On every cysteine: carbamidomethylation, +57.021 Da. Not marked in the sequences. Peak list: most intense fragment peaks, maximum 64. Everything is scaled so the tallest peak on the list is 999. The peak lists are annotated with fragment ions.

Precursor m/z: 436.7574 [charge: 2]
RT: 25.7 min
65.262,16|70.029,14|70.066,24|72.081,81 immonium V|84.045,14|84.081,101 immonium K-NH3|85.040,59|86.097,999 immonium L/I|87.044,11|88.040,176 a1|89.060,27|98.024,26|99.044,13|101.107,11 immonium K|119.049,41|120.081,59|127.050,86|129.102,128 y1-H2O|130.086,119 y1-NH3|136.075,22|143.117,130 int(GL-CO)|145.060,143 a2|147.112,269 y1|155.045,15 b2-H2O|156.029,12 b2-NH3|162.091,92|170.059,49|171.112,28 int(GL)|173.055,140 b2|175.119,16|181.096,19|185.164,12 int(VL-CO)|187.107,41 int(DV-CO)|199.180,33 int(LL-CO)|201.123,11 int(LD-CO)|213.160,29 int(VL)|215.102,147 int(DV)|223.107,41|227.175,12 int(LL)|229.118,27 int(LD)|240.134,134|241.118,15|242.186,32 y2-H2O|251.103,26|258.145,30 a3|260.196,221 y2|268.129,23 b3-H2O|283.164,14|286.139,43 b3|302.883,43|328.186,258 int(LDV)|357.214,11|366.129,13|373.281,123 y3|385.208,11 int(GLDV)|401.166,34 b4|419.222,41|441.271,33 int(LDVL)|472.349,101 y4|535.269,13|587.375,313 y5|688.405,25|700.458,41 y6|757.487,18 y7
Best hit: N[Deamidated]GLDVLLK
ID confidence: confident
Calculated mass: 871.5015 Da
Precursor error: -1.4 ppm
Explained intensity: 80%
Backbone bonds with an ion: 7 of 7
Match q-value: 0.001
From protein: Mitochondrial 2-oxoglutarate/malate carrier protein (Slc25a11, Q9CR62)
Observed mass: 871.500 Da
Residues whose order the peaks leave open: none

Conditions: The origin of the sample is Mus musculus. Sample conditions: genotype: wild type; treatment: IgG control pull-down. Digestion enzyme: trypsin. Fragmentation: HCD; instrument: Q Exactive.